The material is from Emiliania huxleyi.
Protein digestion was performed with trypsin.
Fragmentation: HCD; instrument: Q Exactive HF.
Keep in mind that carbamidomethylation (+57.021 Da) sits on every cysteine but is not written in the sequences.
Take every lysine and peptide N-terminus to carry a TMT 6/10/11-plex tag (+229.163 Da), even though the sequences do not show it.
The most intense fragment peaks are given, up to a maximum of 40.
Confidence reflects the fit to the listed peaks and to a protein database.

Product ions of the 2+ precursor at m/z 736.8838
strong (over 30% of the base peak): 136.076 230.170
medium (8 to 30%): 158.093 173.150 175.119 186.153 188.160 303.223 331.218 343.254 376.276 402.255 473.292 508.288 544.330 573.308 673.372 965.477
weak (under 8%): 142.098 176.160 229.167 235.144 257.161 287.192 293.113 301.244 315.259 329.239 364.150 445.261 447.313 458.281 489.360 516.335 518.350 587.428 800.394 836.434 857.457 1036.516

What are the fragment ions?
175.119 y1; 508.288 y4; 800.394 y6; 331.218 b1; 402.255 b2; 473.292 b3; 544.330 b4; 673.372 b5; 836.434 b6; 965.477 b7; 1036.516 b8; 158.093 y1-17; 257.161 y2-17; 303.223 a1; 516.335 a4; 293.113 int. EY; 364.150 int. AEY; 136.076 imm Y; 230.170 whole tag

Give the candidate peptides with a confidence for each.
TAAAEYEAYVR (firm)

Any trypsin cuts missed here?
Count: 0.

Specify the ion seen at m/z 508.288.
For m/z 508.288, the assignment is y4: the last 4 residues (AYVR), charge 1+.

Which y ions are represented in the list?
y1, y4 and y6.